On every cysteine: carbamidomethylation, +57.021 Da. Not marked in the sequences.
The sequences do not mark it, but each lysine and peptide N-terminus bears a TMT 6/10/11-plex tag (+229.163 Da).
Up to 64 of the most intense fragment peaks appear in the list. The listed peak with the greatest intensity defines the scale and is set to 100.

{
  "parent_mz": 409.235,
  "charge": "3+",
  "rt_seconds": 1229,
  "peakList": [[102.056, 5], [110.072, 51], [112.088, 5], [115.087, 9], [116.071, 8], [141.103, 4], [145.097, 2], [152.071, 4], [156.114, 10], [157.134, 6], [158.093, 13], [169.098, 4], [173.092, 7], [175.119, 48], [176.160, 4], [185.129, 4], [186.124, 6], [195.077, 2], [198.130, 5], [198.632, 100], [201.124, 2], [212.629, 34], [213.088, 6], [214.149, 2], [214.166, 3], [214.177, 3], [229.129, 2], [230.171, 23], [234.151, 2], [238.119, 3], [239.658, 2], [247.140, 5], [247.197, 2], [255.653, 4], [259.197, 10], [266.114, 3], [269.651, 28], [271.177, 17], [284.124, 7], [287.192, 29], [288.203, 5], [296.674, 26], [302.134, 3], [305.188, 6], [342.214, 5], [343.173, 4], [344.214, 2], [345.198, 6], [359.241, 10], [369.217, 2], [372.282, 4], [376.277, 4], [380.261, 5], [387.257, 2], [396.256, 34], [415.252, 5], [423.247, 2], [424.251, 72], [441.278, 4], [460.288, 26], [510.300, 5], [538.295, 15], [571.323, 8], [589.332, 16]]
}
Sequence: GHNVETALR, very strong, 99%
Modifications: only the fixed ones
Matched intensity: 65%
Backbone bonds with an ion: 8 of 8
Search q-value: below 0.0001
Source protein: Heat shock 70 kDa protein 12B (Hspa12b, Q9CZJ2)
Protein positions: 423-431
Neutral mass: 1224.683 Da
What each peak is: imm(E) at 102.056 | imm(H) at 110.072 | imm(R-NH3) at 112.088 | int TA-CO at 145.097 | int AL-CO at 157.134 | y1-NH3 at 158.093 | int TA at 173.092 | y1 at 175.119 | int AL at 185.129 | b2++ at 212.629 | cleaved tag at 230.171 | a1 at 259.197 | b3++ at 269.651 | y2-NH3 at 271.177 | int ETA-H2O at 284.124 | b1 at 287.192 | y2 at 288.203 | int ETA at 302.134 | y3-NH3 at 342.214 | y3 at 359.241 | a2 at 396.256 | b2 at 424.251 | y4 at 460.288 | a3 at 510.300 | b3 at 538.295 | y5-H2O at 571.323 | y5 at 589.332

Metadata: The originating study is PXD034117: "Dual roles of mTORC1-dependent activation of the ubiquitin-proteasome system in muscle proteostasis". Material from Mus musculus was analysed. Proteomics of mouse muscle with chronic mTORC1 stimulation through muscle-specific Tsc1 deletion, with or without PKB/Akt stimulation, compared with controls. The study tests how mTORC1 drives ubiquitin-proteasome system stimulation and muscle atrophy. The sample: material: skeletal muscle. The sample was digested using trypsin. Spectra from Q Exactive HF.